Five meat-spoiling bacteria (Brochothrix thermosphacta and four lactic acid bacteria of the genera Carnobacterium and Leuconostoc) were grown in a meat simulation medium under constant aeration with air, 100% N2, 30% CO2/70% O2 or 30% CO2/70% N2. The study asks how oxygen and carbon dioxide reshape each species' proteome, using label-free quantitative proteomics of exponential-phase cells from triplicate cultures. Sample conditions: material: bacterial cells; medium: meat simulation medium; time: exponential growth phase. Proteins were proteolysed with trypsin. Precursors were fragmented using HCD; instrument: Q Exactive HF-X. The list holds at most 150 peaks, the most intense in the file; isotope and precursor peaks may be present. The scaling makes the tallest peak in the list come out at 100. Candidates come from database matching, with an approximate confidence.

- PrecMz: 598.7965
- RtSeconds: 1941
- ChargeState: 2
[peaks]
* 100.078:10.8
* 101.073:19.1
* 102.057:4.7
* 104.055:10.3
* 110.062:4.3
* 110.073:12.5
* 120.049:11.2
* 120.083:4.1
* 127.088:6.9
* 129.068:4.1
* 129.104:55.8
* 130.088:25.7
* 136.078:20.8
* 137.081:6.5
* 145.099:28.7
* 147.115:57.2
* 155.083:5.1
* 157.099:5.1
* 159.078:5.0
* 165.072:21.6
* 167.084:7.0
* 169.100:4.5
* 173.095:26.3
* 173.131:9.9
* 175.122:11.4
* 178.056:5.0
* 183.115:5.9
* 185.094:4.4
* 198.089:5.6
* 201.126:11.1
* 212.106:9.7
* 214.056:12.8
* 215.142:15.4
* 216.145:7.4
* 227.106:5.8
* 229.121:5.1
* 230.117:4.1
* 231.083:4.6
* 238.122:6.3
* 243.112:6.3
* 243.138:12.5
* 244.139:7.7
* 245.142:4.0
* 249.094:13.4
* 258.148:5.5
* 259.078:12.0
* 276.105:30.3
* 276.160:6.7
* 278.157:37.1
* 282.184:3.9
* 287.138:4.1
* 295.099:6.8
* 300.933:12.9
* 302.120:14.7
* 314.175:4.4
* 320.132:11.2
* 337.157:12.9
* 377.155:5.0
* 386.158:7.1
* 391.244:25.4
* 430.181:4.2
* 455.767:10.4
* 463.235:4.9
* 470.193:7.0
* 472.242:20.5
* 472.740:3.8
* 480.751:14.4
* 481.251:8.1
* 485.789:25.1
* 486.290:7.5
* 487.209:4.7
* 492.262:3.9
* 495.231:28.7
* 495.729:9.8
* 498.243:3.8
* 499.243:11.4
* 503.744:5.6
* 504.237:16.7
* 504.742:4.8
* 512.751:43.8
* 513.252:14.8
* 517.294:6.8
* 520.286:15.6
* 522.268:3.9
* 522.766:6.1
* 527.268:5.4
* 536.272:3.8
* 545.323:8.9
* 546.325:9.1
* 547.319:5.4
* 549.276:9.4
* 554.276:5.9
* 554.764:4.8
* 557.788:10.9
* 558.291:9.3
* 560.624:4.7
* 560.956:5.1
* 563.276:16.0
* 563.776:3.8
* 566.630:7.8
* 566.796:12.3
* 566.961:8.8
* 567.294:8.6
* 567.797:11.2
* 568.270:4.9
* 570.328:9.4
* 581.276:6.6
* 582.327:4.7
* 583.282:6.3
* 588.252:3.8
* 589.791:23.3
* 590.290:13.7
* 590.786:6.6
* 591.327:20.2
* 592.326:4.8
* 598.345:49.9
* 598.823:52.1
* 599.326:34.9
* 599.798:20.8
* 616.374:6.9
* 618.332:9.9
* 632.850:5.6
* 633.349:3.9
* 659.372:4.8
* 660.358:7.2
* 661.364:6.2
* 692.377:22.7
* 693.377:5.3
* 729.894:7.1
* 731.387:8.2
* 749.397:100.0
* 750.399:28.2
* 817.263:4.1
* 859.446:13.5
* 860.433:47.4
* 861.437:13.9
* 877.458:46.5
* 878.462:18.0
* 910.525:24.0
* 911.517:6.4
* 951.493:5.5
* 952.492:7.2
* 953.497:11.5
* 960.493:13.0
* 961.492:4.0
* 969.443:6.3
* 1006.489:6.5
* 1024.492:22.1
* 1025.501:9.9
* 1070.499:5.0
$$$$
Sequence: ATM[+15.9949]QGTAELMK
Confidence in the match: near certain, 99%
Mods: oxidation on M3
Calculated monoisotopic mass: 1195.5577 Da
Backbone bonds with an ion: 10 of 10
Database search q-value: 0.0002
Precursor neutral mass: 1195.578 Da
Peak labels: 101.073 -> Q immonium | 102.057 -> E immonium | 104.055 -> M immonium | 129.104 -> y1-H2O | 130.088 -> y1-NH3 | 145.099 -> a2 | 147.115 -> y1 | 155.083 -> b2-H2O | 159.078 -> internal-GT | 173.095 -> b2 | 212.106 -> internal-GTA-H2O | 215.142 -> internal-EL-CO | 230.117 -> internal-GTA | 231.083 -> internal-TM[+15.9949]-H2O | 243.138 -> internal-EL | 249.094 -> internal-TM[+15.9949] | 276.105 -> internal-M[+15.9949]Q | 278.157 -> y2 | 287.138 -> internal-QGT | 302.120 -> b3-H2O | 314.175 -> internal-AEL | 320.132 -> b3 | 377.155 -> internal-TM[+15.9949]Q | 391.244 -> y3 | 430.181 -> b4-H2O | 480.751 -> y9-CH4SO^2+ | 481.251 -> y9-CH4SO^2+ M+1 | 487.209 -> b5-H2O | 503.744 -> y9-H2O^2+ | 504.237 -> y9-NH3^2+ | 504.742 -> y9-NH3^2+ M+1 | 512.751 -> y9^2+ | 513.252 -> y9^2+ M+1 | 520.286 -> y4 | 554.276 -> y10-H2O^2+ | 554.764 -> y10-NH3^2+ | 563.276 -> y10^2+ | 563.776 -> y10^2+ M+1 | 566.796 -> prec-CH4SO^2+ | 567.294 -> prec-CH4SO^2+ M+1 | 567.797 -> prec-CH4SO^2+ M+2 | 588.252 -> b6-H2O | 589.791 -> prec-H2O^2+ | 590.290 -> prec-H2O^2+ M+1 | 590.786 -> prec-H2O^2+ M+2 | 591.327 -> y5 | 592.326 -> y5 M+1 | 692.377 -> y6 | 693.377 -> y6 M+1 | 731.387 -> y7-H2O | 749.397 -> y7 | 750.399 -> y7 M+1 | 859.446 -> y8-H2O | 860.433 -> y8-NH3 | 861.437 -> y8-NH3 M+1 | 877.458 -> y8 | 878.462 -> y8 M+1 | 960.493 -> y9-CH4SO | 961.492 -> y9-CH4SO M+1 | 1006.489 -> y9-H2O | 1024.492 -> y9 | 1025.501 -> y9 M+1